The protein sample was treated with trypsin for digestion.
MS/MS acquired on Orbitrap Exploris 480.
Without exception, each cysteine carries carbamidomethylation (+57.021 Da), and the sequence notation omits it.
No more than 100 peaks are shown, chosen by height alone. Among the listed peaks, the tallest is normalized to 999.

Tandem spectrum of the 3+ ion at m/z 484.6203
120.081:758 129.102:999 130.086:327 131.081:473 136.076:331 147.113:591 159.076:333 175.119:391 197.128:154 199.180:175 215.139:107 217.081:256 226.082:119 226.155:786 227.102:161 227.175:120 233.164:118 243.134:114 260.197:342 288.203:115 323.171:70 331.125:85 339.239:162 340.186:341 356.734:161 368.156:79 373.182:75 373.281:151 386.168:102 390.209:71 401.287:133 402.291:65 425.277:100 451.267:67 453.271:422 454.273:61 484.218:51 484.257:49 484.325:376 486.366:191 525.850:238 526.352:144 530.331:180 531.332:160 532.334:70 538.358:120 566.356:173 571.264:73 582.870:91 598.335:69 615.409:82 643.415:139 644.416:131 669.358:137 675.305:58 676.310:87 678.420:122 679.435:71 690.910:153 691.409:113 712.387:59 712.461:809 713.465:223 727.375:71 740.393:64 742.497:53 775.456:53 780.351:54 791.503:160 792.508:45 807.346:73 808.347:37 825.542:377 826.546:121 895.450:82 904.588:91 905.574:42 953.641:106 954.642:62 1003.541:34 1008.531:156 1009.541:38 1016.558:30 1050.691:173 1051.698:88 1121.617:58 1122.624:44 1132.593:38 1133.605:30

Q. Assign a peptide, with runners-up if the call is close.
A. ASENPKLPELLLK
Confidence: secure

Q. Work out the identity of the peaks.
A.
129.102: y1-18
130.086: y1-17
131.081: a2
147.113: y1
159.076: b2
260.197: y2
331.125: SEN internal
339.239: PKL internal
340.186: LPE internal
356.734: y6^2+
373.281: y3
453.271: LPEL internal
454.273: LPEL internal 13C
486.366: y4
525.850: y9^2+
526.352: y9^2+ 13C
566.356: PELLL internal
582.870: y10^2+
615.409: y5
678.420: PKLPEL internal
690.910: y12^2+
691.409: y12^2+ 13C
712.461: y6
713.465: y6 13C
740.393: b7
825.542: y7
826.546: y7 13C
953.641: y8
954.642: y8 13C
1050.691: y9
1051.698: y9 13C

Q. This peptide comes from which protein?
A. Acetyl-CoA carboxylase 1 (ACACA, Q13085, Homo sapiens), residues 212 to 224; number of other genes with the same peptide: 1.

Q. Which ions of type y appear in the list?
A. y1, y2, y3, y4, y5, y6, y7, y8, y9, y10 and y12.

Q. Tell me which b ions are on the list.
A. b2 and b7.